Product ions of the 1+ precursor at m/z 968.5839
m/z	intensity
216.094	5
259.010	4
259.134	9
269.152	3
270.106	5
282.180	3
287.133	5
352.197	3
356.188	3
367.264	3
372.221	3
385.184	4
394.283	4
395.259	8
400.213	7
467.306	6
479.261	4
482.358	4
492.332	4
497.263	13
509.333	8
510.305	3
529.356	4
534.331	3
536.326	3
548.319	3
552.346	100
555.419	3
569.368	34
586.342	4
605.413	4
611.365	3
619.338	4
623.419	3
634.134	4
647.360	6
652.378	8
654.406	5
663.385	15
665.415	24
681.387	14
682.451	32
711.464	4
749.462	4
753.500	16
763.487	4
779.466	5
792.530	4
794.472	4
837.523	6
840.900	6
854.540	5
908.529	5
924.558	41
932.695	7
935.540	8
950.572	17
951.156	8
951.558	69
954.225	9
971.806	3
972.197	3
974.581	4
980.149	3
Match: NTALPLALR (confidence 0.99)
Modified residues: none
Molecular formula: C43H77N13O12
Calculated monoisotopic mass: 967.5815 Da
Precursor mass error: -5.0 ppm
Matched intensity: 63%
From protein: AP-5 complex subunit zeta-1 (AP5Z1, O43299)
Location: 784-792
Protein's organism: Homo sapiens
Observed mass: 967.577 Da
Peak annotations: y5 (569.368), y6 (682.451), y7 (753.500), y8 (854.540), b2 (216.094), b3 (287.133), b4 (400.213), b5 (497.263), b7 (681.387), b8 (794.472), y5-NH3 (552.346), y6-NH3 (665.415), y8-NH3 (837.523), b5-H2O (479.261), b7-H2O (663.385), a3 (259.134), a4 (372.221), parent-H2O (950.572), parent-NH3 (951.558), internal ALP (282.180), internal ALPL (395.259)

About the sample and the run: Material from Homo sapiens was analysed. The sample: material: pleural effusion cells; clinical group: epithelioid malignant pleural mesothelioma; extract: HLA class I peptides (W6/32 immunoprecipitation). The samples were not digested with a protease. The spectra were recorded on Bruker Daltonics timsTOF series.